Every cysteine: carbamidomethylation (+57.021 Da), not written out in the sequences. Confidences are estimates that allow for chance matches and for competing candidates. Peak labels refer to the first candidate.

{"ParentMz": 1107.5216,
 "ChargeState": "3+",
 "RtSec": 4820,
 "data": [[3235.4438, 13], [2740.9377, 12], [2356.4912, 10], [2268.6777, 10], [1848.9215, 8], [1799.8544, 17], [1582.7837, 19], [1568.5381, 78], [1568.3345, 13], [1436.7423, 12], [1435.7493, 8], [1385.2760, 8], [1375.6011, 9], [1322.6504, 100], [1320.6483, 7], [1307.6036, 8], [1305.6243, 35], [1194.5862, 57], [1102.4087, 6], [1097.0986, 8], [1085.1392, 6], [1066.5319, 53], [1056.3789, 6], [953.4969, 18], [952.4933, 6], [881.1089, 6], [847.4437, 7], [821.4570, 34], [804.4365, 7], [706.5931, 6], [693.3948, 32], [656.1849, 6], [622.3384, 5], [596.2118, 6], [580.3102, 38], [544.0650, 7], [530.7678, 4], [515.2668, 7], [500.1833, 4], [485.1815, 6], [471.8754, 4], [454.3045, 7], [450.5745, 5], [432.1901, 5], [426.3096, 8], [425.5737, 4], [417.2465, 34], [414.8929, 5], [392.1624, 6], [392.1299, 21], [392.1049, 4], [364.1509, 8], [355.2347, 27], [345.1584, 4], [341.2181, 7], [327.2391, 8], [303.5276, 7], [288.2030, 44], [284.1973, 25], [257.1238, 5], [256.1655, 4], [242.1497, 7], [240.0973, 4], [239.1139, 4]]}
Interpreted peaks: 288.2030 (y_2+ +IR) | 417.2465 (y_3+ +E) | 580.3102 (y_4+ +Y) | 693.3948 (y_5+ +L) | 821.4570 (y_6+ +Q) | 952.4933 (y_7+ +M) | 1066.5319 (y_8+ +N) | 1194.5862 (y_9+ +Q) | 1322.6504 (y_10+ +Q) | 1435.7493 (y_11+ +I) | 1582.7837 (y_12+ +F) | 284.1973 (b_3+ +VLA) | 355.2347 (b_4+ +A) | 454.3045 (b_5+ +V) | 1375.6011 (b_14+) | 804.4365 (y_6-NH3+) | 1305.6243 (y_10-NH3+) | 327.2391 (a_4+) | 426.3096 (a_5+) | 242.1497 (internal IQ) | 256.1655 (internal LAA) | 257.1238 (internal QQ) | 364.1509 (internal FSE) | 1436.7423 (y_11+ isotope)
Sequence: VLAAVCGESGDTSQFSEFIQQNMQLYEIR, very strong, 99%
Formula: C143H222N38O49S2
Calculated monoisotopic mass: 3319.5489 Da
Precursor mass error: -1.8 ppm
Share of listed intensity explained: 61%
Backbone bonds with an ion: 15 of 28
Source protein: Proteasome subunit beta (A0A3Q0KHT5)
Residues: 34-62
Taxon: Schistosoma mansoni

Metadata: Sample organism: Schistosoma mansoni. Sample conditions: material: esophageal fragment; time: adult, 45 days after mouse infection. Proteins were proteolysed with trypsin.